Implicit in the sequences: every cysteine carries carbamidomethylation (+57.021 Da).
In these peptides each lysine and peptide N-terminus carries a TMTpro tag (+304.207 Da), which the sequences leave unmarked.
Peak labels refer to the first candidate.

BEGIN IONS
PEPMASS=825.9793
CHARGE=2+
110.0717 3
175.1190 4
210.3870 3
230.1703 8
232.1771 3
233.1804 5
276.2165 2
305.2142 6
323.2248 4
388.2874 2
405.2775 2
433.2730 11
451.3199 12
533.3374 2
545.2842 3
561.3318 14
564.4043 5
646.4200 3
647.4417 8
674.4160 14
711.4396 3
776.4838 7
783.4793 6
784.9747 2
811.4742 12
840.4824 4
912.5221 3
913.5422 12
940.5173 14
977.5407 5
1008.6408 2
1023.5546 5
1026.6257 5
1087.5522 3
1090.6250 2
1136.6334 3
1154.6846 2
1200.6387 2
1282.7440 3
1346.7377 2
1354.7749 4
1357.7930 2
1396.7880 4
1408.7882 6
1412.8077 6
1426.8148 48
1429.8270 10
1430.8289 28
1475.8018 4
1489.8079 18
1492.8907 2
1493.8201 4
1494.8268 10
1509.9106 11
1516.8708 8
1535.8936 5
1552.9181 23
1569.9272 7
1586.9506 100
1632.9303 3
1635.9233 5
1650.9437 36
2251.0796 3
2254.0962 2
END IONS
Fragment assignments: 110.0717 (H immonium); 305.2142 (intact tag); 405.2775 (a1); 433.2730 (b1); 451.3199 (y1); 533.3374 (a2); 561.3318 (b2); 564.4043 (y2); 646.4200 (a3); 647.4417 (y3-CH4SO); 674.4160 (b3); 711.4396 (y3); 776.4838 (y4-CH4SO); 783.4793 (a4); 811.4742 (b4); 840.4824 (y4); 912.5221 (a5); 913.5422 (y5-CH4SO); 940.5173 (b5); 977.5407 (y5); 1023.5546 (b6-CH4SO); 1026.6257 (y6-CH4SO); 1087.5522 (b6); 1090.6250 (y6); 1136.6334 (b7-CH4SO); 1154.6846 (y7-CH4SO); 1200.6387 (b7); 1650.9437 (p)
Matches: {"QQLHEM(ox)LK": "99%"}
Mods: oxidation on M6; Elemental formula: C60[13C]14H125N15[15N]4O20S; Theoretical neutral mass: 1649.9420 Da; Precursor mass error: +1.2 ppm; Matched intensity: 36%; Cleavages seen: 7 of 7; From protein: Dystrophin-like (LOC103067867, A0A9F2R3D7); Species: Python bivittatus; Observed mass: 1649.944 Da; Residues the ladder does not order: none

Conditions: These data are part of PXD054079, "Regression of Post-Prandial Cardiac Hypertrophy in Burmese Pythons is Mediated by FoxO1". The biological source of the sample is Python bivittatus. Sample conditions: material: heart ventricle tissue; mixed: pooled feeding timepoints (TMT multiplex). Cleaved with trypsin. Acquisition instrument: Q Exactive HF-X. Charge deconvolution was applied to those fragments whose charge was readable.